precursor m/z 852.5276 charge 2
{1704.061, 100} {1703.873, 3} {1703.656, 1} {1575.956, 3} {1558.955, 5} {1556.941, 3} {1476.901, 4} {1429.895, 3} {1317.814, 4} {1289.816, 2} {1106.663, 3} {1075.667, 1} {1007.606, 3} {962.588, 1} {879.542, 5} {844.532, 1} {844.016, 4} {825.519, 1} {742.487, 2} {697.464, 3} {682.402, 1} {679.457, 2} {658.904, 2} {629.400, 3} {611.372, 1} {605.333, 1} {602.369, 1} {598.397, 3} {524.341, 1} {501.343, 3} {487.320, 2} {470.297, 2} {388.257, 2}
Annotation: y3 +LQK 388.26; y4 +L 501.34; y5 +Q 629.40; y6 +I 742.49; y7 +H 879.54; y8 +Q 1007.61; y9 +V 1106.66; y11²⁺ +EK 682.40; y12 +I 1476.90; y13 +V 1575.96; b4 470.30; b5 +K 598.40; b6 +V 697.46; b7 +Q 825.52; b8 +H 962.59; b9 +I 1075.67; b10²⁺ +Q 602.37; b11²⁺ +L 658.90; b12 +L 1429.90; y13-NH3 1558.96; b6-H2O 679.46; parent-NH3²⁺ 844.02; parent 1704.06
Possible sequences: {"KVIEKVQHIQLLQK": 0.99}
Modifications: none
Formula: C78H138N22O20
Monoisotopic mass: 1703.0458 Da
Precursor error: -3.0 ppm
Share of listed intensity explained: 89%
Cleavages seen: 12 of 13
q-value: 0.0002
Species: Homo sapiens
Neutral mass: 1703.041 Da

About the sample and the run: The sample comes from Homo sapiens. Digestion protease: trypsin. Mass spectrometer: timsTOF Pro. Fragment peaks have been charge-reduced to 1+ wherever their charge could be determined.